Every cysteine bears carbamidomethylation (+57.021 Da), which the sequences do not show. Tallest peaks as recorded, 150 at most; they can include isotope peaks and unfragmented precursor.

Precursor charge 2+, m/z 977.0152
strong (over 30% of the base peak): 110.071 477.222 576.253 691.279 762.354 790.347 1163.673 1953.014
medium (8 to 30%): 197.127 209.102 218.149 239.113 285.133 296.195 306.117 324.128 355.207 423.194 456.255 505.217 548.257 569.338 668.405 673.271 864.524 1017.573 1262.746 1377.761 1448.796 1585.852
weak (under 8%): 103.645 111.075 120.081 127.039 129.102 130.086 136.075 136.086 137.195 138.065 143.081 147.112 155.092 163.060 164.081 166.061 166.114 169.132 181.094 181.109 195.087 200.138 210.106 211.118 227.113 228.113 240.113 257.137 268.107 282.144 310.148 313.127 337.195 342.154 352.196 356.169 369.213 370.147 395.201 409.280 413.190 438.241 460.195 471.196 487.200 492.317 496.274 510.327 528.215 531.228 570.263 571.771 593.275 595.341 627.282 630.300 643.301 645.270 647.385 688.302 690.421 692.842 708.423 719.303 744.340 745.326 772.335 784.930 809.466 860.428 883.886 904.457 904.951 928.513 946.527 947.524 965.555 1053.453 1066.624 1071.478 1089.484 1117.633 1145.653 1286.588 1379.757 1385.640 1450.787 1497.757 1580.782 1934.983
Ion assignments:
ion	m/z
y11+	1163.673
immonium H	110.071
b7+	790.347
b6+	691.279
prec+	1953.014
a7+	762.354
a4+	477.222
b5+	576.253
int(HA)	209.102
b4+	505.217
y3+	355.207
y4+	456.255
int(HAD)	324.128
y8+	864.524
a5+	548.257
y13+	1377.761
y14+	1448.796
int(HADV)	423.194
y12+	1262.746
y15+	1585.852
y5+	569.338
int(FH)	285.133
b6-H2O+	673.271
int(PVV)	296.195
y2+	218.149
int(TH)	239.113
int(VP)	197.127
y6+	668.405
immonium F	120.081
y11-H2O+	1145.653
b7-H2O+	772.335
int(FH-CO)	257.137
int(HA-CO)	181.109
int(THA)	310.148
int(GFHA)	413.190
b10+	1089.484
b12++	643.301
int(PTTPVV)	595.341
b15-H2O+	1580.782
immonium Y	136.075
int(FHAD)	471.196
int(PVVI)	409.280
int(GFH)	342.154
y1-H2O+	129.102
b10-H2O+	1071.478
int(VP-CO)	169.132
y1+	147.112
int(PTTPV)	496.274
int(FHA)	356.169
y3-H2O+	337.195
y15-NH3++	784.930
b13++	692.842
b14+	1497.757
int(PVVIT)	510.327
immonium H 13C	111.075
y4-H2O+	438.241
y10+	1066.624
int(ITH)	352.196
int(TH-CO)	211.118
y1-NH3+	130.086
y2-H2O+	200.138
b4-H2O+	487.200
int(HA) 13C	210.106
int(PVVITH)	647.385
Rank 1: YGFHADVPTTPVVITHAK
Posterior probability: 99%
Modifications: none | Chemical formula: C91H137N23O25 | Error: +0.1 ppm | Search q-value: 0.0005 | Observed mass: 1952.016 Da

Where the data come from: The peptides result from digestion with trypsin. Which instrument? Q Exactive. Fragments with a clear isotope pattern were recalculated as singly charged ions.